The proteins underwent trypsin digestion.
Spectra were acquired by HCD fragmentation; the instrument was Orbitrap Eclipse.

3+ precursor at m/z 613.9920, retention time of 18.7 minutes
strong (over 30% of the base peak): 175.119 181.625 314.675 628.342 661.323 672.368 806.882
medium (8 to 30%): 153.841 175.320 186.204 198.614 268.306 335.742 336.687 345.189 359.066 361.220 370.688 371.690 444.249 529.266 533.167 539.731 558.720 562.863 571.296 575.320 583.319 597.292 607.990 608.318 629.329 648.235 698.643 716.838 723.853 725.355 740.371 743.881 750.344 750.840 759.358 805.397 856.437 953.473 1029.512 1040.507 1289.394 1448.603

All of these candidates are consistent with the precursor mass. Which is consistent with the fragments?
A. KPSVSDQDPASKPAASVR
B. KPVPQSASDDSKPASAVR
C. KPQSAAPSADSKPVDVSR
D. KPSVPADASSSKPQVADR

Answer C: KPQSAAPSADSKPVDVSR. How many b and y ions match? 5 for A, 2 for B, 13 for C and 2 for D.

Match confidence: 0.99
Annotation: y6 at 672.368 | y1 at 175.119 | b11 at 1040.507 | b15²⁺ at 740.371 | b6 at 583.319 | prec-NH3³⁺ at 608.318 | b10 at 953.473 | y17³⁺ at 571.296 | y3 at 361.220 | y15²⁺ at 743.881 | prec-H2O³⁺ at 607.990 | y6²⁺ at 336.687 | y5 at 575.320 | y17²⁺ at 856.437 | y8²⁺ at 444.249 | y12²⁺ at 629.329